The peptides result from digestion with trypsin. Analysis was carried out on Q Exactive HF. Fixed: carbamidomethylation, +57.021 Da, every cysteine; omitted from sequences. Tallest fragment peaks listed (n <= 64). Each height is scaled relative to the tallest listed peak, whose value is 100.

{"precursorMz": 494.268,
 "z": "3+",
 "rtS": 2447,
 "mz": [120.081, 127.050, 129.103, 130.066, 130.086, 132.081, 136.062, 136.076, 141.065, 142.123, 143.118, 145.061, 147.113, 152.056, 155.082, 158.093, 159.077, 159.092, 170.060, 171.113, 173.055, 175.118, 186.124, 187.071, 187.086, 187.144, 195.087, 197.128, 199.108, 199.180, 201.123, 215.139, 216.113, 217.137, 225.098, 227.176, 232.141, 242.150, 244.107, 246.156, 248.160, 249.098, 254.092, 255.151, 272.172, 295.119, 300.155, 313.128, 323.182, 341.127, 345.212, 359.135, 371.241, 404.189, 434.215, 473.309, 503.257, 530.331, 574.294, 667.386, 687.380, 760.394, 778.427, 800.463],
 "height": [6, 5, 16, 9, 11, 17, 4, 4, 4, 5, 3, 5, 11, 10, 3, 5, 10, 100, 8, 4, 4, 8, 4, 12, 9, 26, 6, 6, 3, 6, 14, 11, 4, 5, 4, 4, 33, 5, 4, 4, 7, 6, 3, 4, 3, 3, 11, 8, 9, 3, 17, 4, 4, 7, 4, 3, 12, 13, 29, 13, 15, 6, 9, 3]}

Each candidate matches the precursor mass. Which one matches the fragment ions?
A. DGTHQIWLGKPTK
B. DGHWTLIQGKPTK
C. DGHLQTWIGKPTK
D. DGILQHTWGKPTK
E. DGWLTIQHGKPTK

DGWLTIQHGKPTK, listed as E.

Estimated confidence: confident, 99%
Annotation: 159.092 = immonium W | 345.212 = y3 | 129.103 = y1-H2O | 530.331 = y5 | 667.386 = y6 | 147.113 = y1 | 130.086 = y1-NH3 | 778.427 = y7-NH3 | 323.182 = int. HGK | 248.160 = y2 | 145.061 = a2 | 359.135 = b3 | 173.055 = b2 | 473.309 = y4 | 341.127 = b3-H2O